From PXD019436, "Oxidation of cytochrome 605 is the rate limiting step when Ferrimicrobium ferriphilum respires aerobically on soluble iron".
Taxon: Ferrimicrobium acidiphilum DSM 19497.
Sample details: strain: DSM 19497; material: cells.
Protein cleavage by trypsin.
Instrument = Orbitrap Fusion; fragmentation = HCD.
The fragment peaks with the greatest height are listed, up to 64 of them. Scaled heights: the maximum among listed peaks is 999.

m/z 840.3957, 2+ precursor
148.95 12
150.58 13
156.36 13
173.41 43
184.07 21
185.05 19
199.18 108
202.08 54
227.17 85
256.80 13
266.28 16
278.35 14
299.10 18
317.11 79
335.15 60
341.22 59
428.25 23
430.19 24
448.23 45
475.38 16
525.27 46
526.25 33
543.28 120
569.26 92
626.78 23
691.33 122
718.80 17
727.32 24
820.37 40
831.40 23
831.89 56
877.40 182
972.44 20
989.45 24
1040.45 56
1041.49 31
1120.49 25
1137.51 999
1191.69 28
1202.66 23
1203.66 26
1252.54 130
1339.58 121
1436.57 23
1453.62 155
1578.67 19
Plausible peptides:
* LLNSDPYGEGWIC[+57.0215]R, 0.99
PTMs: carbamidomethylation on C13; Error: -0.3 ppm; Backbone bonds with an ion: 10 of 13; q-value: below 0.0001; Source protein: Glycine cleavage system H protein (gcvH1, A0A0D8FYA8); Species: Ferrimicrobium acidiphilum; Neutral mass: 1678.777 Da; Residues whose order the peaks leave open: G10-W11, C13-R14
Peak assignments: {"internal NS-H2O": 184.07, "a2": 199.18, "internal NS": 202.08, "b2": 227.17, "internal NSD-H2O": 299.10, "internal NSD": 317.11, "y2": 335.15, "b3": 341.22, "b4": 428.25, "y7-H2O 2+": 430.19, "y3": 448.23, "b5-H2O": 525.27, "b5-NH3": 526.25, "b5": 543.28, "y9 2+": 569.26, "y10 2+": 626.78, "y5": 691.33, "y12-NH3 2+": 718.80, "y12 2+": 727.32, "y6": 820.37, "precursor-H2O 2+": 831.40, "precursor-NH3 2+": 831.89, "y7": 877.40, "b9-NH3": 972.44, "b9": 989.45, "y8": 1040.45, "y9-NH3": 1120.49, "y9": 1137.51, "y10": 1252.54, "y11": 1339.58, "y12-NH3": 1436.57, "y12": 1453.62}